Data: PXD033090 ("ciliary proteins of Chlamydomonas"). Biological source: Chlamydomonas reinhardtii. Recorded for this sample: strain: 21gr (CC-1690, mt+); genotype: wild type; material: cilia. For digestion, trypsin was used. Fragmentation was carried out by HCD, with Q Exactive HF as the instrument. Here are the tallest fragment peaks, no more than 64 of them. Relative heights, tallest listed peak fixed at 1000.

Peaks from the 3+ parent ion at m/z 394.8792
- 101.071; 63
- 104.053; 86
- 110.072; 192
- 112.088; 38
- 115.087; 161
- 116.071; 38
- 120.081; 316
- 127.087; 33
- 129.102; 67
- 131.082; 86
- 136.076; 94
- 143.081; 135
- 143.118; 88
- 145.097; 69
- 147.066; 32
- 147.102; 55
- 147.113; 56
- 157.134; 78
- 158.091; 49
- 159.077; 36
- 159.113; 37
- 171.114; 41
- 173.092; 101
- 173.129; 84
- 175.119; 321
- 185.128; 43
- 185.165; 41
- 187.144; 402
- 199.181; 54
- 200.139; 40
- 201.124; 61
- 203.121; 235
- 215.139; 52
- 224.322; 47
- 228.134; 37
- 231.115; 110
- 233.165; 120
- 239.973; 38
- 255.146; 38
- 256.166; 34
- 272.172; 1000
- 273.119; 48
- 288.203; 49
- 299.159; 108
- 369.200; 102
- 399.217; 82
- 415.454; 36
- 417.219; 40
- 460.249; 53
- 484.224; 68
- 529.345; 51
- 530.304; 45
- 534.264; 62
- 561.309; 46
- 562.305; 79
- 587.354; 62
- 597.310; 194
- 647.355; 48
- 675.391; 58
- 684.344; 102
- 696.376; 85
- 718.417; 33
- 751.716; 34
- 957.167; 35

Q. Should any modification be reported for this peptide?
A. None.

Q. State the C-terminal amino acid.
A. The residue is arginine (R).

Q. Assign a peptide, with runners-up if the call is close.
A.
  LSANLSLDGHR | almost certain, 99%

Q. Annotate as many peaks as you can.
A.
| m/z | ion |
|---|---|
| 175.119 | y1 |
| 597.310 | y5 |
| 110.072 | imm(H) |
| 299.159 | y5(2+) |
| 684.344 | y6 |
| 369.200 | y3 |
| 173.129 | a2 |
| 399.217 | y7(2+) |
| 484.224 | y4 |
| 201.124 | b2 |
| 158.091 | y1-17 |
| 273.119 | internal SAN |
| 112.088 | imm(R-17) |

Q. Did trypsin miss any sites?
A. No missed sites.

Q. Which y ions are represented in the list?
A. y1, y3, y4, y5, y6 and y7.